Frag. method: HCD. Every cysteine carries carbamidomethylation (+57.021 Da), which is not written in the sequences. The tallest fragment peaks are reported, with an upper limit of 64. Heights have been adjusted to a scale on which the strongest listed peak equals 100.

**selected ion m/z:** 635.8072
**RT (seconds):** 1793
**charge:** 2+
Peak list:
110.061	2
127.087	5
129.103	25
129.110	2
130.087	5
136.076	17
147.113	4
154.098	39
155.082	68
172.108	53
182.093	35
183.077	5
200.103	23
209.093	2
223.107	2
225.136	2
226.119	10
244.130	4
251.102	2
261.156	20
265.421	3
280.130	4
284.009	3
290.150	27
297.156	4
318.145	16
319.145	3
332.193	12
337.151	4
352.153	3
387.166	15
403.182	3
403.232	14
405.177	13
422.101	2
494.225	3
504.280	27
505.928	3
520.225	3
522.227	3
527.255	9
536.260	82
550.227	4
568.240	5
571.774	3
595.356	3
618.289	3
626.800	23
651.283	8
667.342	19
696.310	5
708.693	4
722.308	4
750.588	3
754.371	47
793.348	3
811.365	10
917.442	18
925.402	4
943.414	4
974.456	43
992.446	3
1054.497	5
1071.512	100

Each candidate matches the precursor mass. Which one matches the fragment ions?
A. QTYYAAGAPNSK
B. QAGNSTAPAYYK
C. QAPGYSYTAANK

QAPGYSYTAANK, candidate C.

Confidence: 0.99
Matched peaks:
mz,ion
1071.512,y10
536.260,y10(2+)
155.082,internal PG
172.108,a2
754.371,y7
974.456,y9
182.093,b2-H2O
504.280,y5
129.103,y1-H2O
200.103,b2
626.800,precursor-H2O(2+)
261.156,y2
667.342,y6
917.442,y8
136.076,Y immonium
318.145,internal PGY
403.232,y4
405.177,internal PGYS
332.193,y3
226.119,internal APG
527.255,y10-H2O(2+)
130.087,y1-NH3
183.077,b2-NH3
127.087,internal PG-CO
568.240,internal PGYSY
1054.497,y10-NH3
147.113,y1
337.151,b4-NH3
297.156,b3
280.130,b3-NH3
244.130,y2-NH3
992.446,b10-H2O
571.774,y11(2+)
352.153,internal SYT
251.102,internal YS
223.107,internal YS-CO